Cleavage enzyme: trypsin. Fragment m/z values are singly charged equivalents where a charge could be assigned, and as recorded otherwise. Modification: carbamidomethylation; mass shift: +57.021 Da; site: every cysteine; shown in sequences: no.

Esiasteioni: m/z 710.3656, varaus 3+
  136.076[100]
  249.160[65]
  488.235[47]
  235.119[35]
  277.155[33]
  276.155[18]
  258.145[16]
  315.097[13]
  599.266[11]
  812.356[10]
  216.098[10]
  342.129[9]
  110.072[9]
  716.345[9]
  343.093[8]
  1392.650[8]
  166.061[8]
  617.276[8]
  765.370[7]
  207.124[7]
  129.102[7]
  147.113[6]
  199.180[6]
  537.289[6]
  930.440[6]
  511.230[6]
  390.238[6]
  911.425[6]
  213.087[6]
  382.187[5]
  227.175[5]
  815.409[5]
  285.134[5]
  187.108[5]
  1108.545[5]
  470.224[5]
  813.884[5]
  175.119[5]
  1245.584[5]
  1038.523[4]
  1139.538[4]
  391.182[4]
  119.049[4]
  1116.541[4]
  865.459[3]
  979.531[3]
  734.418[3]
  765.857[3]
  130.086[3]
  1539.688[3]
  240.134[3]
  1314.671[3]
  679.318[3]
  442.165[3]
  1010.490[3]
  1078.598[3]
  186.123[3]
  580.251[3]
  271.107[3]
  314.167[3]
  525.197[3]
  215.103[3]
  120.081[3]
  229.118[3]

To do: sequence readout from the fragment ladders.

The precursor ion at m/z 710.3656 carries charge 3+, so its neutral mass is 2128.075 Da.

Beginning at water plus a proton (19.018), read the y ions from the C-terminus:
y1 147.113: +128.095 = K
y2 276.155: +129.042 = E
y3 391.182: +115.027 = D
y4 488.235: +97.053 = P
y5 617.276: +129.041 = E
y6 716.345: +99.069 = V
y7 815.409: +99.064 = V
y8 930.440: +115.031 = D
y10 1116.541: +186.101 = possibly S + V (order not shown)
y11 1245.584: +129.043 = E
y12 1392.650: +147.066 = F
Intact peptide (MH+) less the final y ion: 736.43 = a stretch of undetermined residues

b ladder as read from the N-terminus, with a proton (1.007) as the base:
b2 277.155: +276.148 = possibly L/I + Y (order not shown)
b3 390.238: +113.083 = L/I
b ion 1314.671: +924.433 = a stretch of undetermined residues

Joining the ladders at b 390.238 and y 1392.650: 347.20 = a stretch of undetermined residues

Putting the steps together: [276.148]L[347.20]FE[186.101]DVVEPDEK. This is not a full sequence. L stands for leucine or isoleucine, which have the same mass.

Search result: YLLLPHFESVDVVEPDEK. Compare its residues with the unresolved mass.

Gap 276.148 -> YL (276.147)
Gap 347.20 -> LPH (347.196)
Gap 186.101 -> SV (186.100)
Whole peptide: calculated 2128.073 Da, measured 2128.075.

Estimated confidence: 0.99
Labelled peaks:
147.113: y1
276.155: y2
391.182: y3
488.235: y4
617.276: y5
716.345: y6
815.409: y7
930.440: y8
1116.541: y10
1245.584: y11
1392.650: y12
813.884: y14^2
277.155: b2
390.238: b3
1314.671: b11
129.102: y1-H2O
130.086: y1-NH3
258.145: y2-H2O
470.224: y4-H2O
599.266: y5-H2O
249.160: a2
187.108: int. SV
199.180: int. LL-CO
207.124: int. PH-CO
213.087: int. PD
215.103: int. VD
227.175: int. LL
229.118: int. VE
235.119: int. PH
285.134: int. HF
314.167: int. VDV
342.129: int. EPD
382.187: int. PHF
511.230: int. PHFE
110.072: Imm-H
120.081: Imm-F
136.076: Imm-Y